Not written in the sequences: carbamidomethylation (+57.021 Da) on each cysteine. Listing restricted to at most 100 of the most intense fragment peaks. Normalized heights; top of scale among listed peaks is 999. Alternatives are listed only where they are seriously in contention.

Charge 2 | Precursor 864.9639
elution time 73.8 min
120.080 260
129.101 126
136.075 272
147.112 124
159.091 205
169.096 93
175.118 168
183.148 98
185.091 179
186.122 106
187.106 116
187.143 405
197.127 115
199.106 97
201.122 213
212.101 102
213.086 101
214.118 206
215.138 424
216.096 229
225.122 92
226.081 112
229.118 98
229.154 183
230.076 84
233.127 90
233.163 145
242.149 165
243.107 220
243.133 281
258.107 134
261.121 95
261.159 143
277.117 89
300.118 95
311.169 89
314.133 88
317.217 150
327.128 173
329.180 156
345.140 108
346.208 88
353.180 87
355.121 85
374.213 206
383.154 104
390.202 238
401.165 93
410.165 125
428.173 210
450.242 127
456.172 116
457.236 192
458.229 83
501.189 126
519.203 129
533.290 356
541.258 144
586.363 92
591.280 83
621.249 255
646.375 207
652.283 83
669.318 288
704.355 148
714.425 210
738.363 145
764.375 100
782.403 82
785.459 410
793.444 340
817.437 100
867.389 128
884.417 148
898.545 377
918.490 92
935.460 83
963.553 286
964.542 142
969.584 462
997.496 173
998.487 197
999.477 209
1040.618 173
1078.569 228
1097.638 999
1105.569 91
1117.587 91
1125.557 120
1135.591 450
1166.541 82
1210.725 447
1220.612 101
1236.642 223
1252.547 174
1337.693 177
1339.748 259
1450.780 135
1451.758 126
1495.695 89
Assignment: SSSQELGAALAQLVAQR [99%]
Formula: C72H125N23O26
Calculated monoisotopic mass: 1727.9166 Da
Share of listed intensity explained: 30%
Source protein: 6-phosphogluconolactonase (PGLS, O95336)
Position in protein: 13-29
Organism: Homo sapiens
Residues whose order the peaks leave open: S1-Q4, L13-V14, A15-Q16
Peak annotations: 175.118 -> y(1), 242.149 -> internal LGA, 327.128 -> internal SQE-H2O, 345.140 -> internal SQE, 374.213 -> y(3), 501.189 -> b(5)-H2O, 519.203 -> b(5), 586.363 -> y(5), 714.425 -> y(6), 785.459 -> y(7), 898.545 -> y(8), 969.584 -> y(9), 997.496 -> b(11)-H2O, 998.487 -> b(11)-NH3, 1040.618 -> y(10), 1097.638 -> y(11), 1125.557 -> b(12)-H2O, 1210.725 -> y(12), 1337.693 -> b(14)-H2O, 1339.748 -> y(13), 1450.780 -> y(14)-NH3

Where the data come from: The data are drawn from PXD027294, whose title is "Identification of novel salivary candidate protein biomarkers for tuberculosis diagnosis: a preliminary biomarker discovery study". Organism: Homo sapiens. Recorded for this sample: material: saliva. Protein digestion was performed with trypsin. Mass spectrometer: Q Exactive. Fragmentation method: HCD.